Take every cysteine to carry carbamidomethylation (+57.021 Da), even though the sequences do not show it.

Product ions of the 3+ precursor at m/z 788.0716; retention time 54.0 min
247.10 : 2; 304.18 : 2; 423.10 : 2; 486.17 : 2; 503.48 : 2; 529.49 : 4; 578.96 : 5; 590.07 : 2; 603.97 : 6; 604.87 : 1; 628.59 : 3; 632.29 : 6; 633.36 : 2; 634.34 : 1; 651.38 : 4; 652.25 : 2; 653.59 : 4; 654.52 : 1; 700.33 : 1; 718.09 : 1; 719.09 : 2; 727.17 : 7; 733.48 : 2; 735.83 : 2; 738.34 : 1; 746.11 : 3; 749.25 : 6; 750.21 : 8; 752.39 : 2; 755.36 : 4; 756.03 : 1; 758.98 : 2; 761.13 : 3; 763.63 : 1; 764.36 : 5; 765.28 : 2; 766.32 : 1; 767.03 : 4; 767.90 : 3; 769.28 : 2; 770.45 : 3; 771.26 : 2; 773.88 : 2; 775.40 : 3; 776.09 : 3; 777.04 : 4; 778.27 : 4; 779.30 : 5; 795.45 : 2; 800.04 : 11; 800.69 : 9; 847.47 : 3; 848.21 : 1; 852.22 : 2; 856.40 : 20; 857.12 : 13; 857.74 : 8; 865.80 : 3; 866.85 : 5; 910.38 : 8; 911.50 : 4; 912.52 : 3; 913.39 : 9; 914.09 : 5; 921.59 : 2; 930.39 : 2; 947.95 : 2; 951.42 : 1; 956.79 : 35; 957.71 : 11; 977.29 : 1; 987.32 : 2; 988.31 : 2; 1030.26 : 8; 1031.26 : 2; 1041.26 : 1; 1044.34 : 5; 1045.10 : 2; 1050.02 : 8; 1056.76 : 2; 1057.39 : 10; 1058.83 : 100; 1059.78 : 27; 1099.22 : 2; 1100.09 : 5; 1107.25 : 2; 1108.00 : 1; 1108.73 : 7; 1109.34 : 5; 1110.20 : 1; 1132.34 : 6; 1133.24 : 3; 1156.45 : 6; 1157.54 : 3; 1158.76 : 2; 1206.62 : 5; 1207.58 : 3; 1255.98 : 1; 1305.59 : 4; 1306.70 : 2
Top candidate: VFGFSLITNKVVM(+15.99)DYENLEK
Confidence: almost certain, 99%
Modified residues: oxidation on M13; Chemical formula: C108H168N24O33S; Error: +0.1 ppm; Share of listed intensity explained: 48%; Bond coverage: 10 of 19; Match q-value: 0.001; Species: Mus musculus
What each peak is: y5 at 632.29 | y6 at 795.45 | y7 at 910.38 | y8 at 1057.39 | y9 at 1156.45 | y13²⁺ at 800.04 | y14²⁺ at 856.40 | y15²⁺ at 913.39 | y16²⁺ at 956.79 | y18²⁺ at 1058.83 | b6 at 651.38 | b7 at 764.36 | b11 at 1206.62 | b11²⁺ at 603.97 | b15-H2O²⁺ at 857.12 | b6 13C at 652.25 | b7 13C at 765.28 | y7 13C at 911.50 | y9 13C at 1157.54 | b11 13C at 1207.58

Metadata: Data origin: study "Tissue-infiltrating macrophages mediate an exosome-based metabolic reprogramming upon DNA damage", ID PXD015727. Derived from Mus musculus. Recorded for this sample: run type: fraction series; material: bone marrow-derived macrophage conditioned medium; medium: serum-free medium; time: 24 hours culture; extract: SDS-PAGE gel slices, in-gel trypsin digest. Enzyme: trypsin. MS instrument: LTQ Orbitrap. Fragment m/z values are accurate only to about 0.5.